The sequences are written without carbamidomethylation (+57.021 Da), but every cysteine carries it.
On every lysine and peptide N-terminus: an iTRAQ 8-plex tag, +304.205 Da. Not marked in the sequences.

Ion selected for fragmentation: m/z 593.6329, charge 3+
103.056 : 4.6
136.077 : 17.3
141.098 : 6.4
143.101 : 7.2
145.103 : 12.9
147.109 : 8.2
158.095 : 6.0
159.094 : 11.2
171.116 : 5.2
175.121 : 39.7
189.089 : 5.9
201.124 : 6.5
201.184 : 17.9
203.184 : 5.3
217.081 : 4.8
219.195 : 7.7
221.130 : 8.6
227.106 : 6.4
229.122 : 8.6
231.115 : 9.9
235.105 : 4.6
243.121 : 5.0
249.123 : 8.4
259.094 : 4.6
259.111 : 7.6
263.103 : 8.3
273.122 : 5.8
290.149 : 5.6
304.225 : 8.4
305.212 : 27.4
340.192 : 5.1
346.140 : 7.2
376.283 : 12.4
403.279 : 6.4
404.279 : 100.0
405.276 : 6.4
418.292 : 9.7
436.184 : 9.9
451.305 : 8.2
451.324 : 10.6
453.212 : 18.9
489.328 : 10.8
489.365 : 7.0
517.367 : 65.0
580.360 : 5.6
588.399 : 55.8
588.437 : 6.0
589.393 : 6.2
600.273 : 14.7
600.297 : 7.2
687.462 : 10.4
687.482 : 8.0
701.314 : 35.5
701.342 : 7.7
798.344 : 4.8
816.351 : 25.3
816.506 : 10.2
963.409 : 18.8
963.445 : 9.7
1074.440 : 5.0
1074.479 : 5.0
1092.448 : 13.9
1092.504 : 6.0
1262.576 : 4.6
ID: VIAVEFDTFYDR
Est. probability: 99%
Mods: only the fixed ones; Molecular formula: C76[13C]7H123N18[15N]O24; Theoretical neutral mass: 1777.9194 Da; Mass error: -23.9 ppm; Bond coverage: 11 of 11; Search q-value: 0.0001; Neutral mass: 1777.877 Da; Order taken from the database: none
Matched peaks: 175.12 (y1); 290.15 (y2); 453.21 (y3); 227.11 (y3^2); 600.27 (y4); 701.31 (y5); 816.35 (y6); 963.41 (y7); 1092.45 (y8); 1262.58 (y10); 404.28 (b1); 517.37 (b2); 588.40 (b3); 687.46 (b4); 816.51 (b5); 158.10 (y1-NH3); 273.12 (y2-NH3); 436.18 (y3-NH3); 798.34 (y6-H2O); 1074.44 (y8-H2O); 376.28 (a1); 489.37 (a2); 217.08 (internal DT); 235.11 (internal FD-CO); 249.12 (internal TF); 263.10 (internal FD); 136.08 (Imm-Y); 305.21 (intact tag)

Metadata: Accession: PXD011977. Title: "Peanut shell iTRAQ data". Organism of origin: Arachis hypogaea. Experimental condition: run type: fraction series; material: shell; extract: high-pH reversed-phase peptide fraction; itraq channels: mixed treatment conditions. Protease: trypsin. Source instrument: TripleTOF 5600.